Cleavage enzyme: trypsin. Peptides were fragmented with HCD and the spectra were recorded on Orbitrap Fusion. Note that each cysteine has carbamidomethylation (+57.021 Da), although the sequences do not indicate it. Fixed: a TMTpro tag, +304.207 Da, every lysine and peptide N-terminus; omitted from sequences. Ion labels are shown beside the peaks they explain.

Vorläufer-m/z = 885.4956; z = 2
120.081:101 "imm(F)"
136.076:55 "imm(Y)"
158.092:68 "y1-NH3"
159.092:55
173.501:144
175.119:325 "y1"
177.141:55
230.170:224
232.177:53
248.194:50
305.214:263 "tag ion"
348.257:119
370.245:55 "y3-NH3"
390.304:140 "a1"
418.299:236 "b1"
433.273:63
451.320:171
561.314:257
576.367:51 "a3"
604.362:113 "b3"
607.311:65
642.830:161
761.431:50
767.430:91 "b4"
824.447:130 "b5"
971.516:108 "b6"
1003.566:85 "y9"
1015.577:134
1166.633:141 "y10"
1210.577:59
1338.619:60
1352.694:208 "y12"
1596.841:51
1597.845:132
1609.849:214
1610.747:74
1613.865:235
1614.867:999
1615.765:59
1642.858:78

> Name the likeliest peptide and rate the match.
LGEYGFQNAVLVR (secure)

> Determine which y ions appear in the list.
y1, y9, y10 and y12.